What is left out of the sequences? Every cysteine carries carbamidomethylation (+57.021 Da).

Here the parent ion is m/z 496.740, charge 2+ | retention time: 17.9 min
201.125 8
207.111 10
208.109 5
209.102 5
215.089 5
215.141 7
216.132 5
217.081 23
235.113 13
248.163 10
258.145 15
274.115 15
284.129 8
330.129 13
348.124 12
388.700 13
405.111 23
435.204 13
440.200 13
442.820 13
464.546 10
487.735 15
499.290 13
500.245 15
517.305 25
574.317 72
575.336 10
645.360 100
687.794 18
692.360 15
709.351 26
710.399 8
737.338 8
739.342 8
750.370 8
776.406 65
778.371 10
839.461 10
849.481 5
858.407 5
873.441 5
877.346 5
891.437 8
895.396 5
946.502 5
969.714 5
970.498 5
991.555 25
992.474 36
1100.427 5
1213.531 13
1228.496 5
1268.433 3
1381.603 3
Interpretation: TDMAGPTATK
P(correct): 0.99
PTMs: none | Intensity explained: 49%
Assigned peaks:
201.125 8 n/a
207.111 10 n/a
208.109 5 n/a
209.102 5 n/a
215.089 5 n/a
215.141 7 n/a
216.132 5 n/a
217.081 23 b2
235.113 13 n/a
248.163 10 y2
258.145 15 n/a
274.115 15 n/a
284.129 8 n/a
330.129 13 n/a
348.124 12 b3
388.700 13 y8²⁺
405.111 23 n/a
435.204 13 n/a
440.200 13 n/a
442.820 13 n/a
464.546 10 n/a
487.735 15 precursor-H2O²⁺
499.290 13 y5-H2O
500.245 15 n/a
517.305 25 y5
574.317 72 y6
575.336 10 n/a
645.360 100 y7
687.794 18 n/a
692.360 15 n/a
709.351 26 n/a
710.399 8 n/a
737.338 8 n/a
739.342 8 n/a
750.370 8 n/a
776.406 65 y8
778.371 10 n/a
839.461 10 n/a
849.481 5 n/a
858.407 5 n/a
873.441 5 n/a
877.346 5 n/a
891.437 8 y9
895.396 5 n/a
946.502 5 n/a
969.714 5 n/a
970.498 5 n/a
991.555 25 n/a
992.474 36 precursor
1100.427 5 n/a
1213.531 13 n/a
1228.496 5 n/a
1268.433 3 n/a
1381.603 3 n/a

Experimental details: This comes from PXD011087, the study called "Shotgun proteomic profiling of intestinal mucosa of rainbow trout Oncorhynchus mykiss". The specimen is from Oncorhynchus mykiss. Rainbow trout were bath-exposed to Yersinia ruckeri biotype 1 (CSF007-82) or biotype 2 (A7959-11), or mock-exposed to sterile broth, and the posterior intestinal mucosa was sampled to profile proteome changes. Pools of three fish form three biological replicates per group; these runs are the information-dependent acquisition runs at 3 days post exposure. Experimental condition: material: posterior intestinal mucosa; treatment: Yersinia ruckeri biotype 2 (A7959-11) bath exposure; time: 3 days post exposure; extract: FASP tryptic digest. Protein cleavage by trypsin. For these measurements the instrument was TripleTOF 5600.